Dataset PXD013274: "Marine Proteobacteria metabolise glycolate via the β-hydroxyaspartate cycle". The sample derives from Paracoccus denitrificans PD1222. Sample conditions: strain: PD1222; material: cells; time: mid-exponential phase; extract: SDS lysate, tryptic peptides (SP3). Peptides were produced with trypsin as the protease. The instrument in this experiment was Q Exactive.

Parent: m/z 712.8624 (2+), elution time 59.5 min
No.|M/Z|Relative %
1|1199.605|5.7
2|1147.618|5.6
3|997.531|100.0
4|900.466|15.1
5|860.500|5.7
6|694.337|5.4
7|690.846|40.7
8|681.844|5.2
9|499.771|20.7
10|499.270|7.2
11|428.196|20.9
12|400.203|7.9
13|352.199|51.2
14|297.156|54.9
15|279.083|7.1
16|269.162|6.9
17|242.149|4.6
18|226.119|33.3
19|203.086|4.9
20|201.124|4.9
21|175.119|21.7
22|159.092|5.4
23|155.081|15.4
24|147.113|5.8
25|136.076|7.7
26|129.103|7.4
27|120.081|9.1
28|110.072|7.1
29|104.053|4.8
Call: PGAAMPPVDIEATR, 0.90
Mods: none | Formula: C61H101N17O20S | Calculated mass: 1423.7129 Da | Precursor error: -1.9 ppm | Bond coverage: 5 of 13 | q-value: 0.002 | Source protein: Pyruvate carboxylase (Pden_4144, A1B9L4) | Protein's organism: Paracoccus denitrificans | Measured neutral mass: 1423.710 Da
Explained peaks: {"y(1)": 175.119, "y(9)": 997.531, "y(9)++": 499.270, "y(11)": 1199.605, "b(2)": 155.081, "b(3)": 226.119, "b(4)": 297.156, "b(5)": 428.196, "a(4)": 269.162, "a(5)": 400.203, "internal AM": 203.086, "immonium M": 104.053}